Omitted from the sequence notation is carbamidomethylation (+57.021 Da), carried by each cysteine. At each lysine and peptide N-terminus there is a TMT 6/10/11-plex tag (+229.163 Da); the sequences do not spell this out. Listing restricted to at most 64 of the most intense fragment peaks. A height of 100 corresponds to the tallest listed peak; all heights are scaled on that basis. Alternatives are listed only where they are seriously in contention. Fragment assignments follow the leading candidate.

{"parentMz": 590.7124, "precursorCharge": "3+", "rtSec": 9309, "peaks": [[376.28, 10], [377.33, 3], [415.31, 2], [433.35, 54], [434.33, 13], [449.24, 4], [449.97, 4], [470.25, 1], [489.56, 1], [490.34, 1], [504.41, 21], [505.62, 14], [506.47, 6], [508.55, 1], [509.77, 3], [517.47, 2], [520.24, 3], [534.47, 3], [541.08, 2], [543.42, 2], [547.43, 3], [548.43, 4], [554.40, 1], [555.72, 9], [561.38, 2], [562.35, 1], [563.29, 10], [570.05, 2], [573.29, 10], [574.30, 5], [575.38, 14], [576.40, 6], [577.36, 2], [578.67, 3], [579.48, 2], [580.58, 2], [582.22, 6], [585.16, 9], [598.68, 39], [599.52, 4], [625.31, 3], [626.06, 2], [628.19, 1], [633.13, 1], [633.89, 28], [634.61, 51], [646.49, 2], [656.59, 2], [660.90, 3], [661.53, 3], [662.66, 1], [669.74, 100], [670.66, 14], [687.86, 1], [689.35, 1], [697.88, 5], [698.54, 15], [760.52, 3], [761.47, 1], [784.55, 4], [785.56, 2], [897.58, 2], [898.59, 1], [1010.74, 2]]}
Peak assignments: 376.28 = y1 +K, 433.35 = y2 +G, 504.41 = y3 +A, 575.38 = y4 +A, 646.49 = y5 +A, 760.52 = y6 +N, 656.59 = b4, 784.55 = b5 +Q, 897.58 = b6 +L, 1010.74 = b7 +L, 563.29 = b8++ +N, 598.68 = b9++ +A, 633.89 = b10++ +A, 669.74 = b11++ +A, 415.31 = y2-H2O, 377.33 = y1 13C, 434.33 = y2 13C, 576.40 = y4 13C, 761.47 = y6 13C, 785.56 = b5 13C, 898.59 = b6 13C
Matches:
- SIILQLLNAAAGK - 99%
Theoretical neutral mass: 1769.1181 Da | Explained intensity: 60% | Source protein: Mitogen-activated protein kinase kinase kinase 4 (MAP3K4, Q9Y6R4) | Taxon: Homo sapiens | Order not shown by the fragments: S1-L4

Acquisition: Sample source (organism): Homo sapiens. Proteins were proteolysed with trypsin. For these measurements the instrument was Orbitrap Fusion Lumos and fragmentation was done by CID. Fragments were measured at unit resolution, so match them within 0.5 m/z.